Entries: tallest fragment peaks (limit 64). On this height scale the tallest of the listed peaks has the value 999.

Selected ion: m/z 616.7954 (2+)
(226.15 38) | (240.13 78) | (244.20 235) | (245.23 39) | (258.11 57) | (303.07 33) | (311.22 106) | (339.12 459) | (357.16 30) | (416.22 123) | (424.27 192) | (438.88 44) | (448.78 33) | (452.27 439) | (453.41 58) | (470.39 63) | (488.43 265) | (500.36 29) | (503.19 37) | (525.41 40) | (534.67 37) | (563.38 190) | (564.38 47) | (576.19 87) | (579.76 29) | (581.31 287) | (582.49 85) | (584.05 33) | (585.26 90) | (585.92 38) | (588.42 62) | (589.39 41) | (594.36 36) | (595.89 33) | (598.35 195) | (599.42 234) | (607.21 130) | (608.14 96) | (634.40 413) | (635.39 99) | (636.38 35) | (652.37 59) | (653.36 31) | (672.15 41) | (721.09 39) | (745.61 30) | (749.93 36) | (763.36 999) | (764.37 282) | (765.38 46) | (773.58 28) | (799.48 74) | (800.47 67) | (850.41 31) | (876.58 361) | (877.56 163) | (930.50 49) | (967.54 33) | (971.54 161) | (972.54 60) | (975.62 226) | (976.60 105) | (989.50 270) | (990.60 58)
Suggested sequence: EQVIEAM[+15.9949]GDPK
Chance of being right: 0.99
Elemental formula: C51H85N13O20S
Matched intensity: 67%
Cleavages seen: 7 of 10
Species: Bacillus subtilis
Neutral mass: 1231.576 Da
Order not fixed by the main ion series: E1-Q2, G8-D9, P10-K11
Fragment matches:
m/z 244.20: y2
m/z 416.22: y4
m/z 563.38: y5
m/z 634.40: y6
m/z 763.36: y7
m/z 876.58: y8
m/z 438.88: y8(2+)
m/z 975.62: y9
m/z 488.43: y9(2+)
m/z 470.39: b4
m/z 599.42: b5
m/z 989.50: b9
m/z 240.13: b2-H2O
m/z 452.27: b4-H2O
m/z 581.31: b5-H2O
m/z 652.37: b6-H2O
m/z 799.48: b7-H2O
m/z 971.54: b9-H2O
m/z 564.38: y5 M+1
m/z 582.49: b5-H2O M+1
m/z 635.39: y6 M+1
m/z 764.37: y7 M+1
m/z 877.56: y8 M+1
m/z 976.60: y9 M+1
m/z 990.60: b9 M+1

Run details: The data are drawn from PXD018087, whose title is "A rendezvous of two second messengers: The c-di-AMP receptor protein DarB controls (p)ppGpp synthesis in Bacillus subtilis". The sample was obtained from Bacillus subtilis subsp. subtilis str. 168. Enzyme: trypsin. Peptide fragmentation: CID. Expect fragment mass errors of up to 0.5 m/z.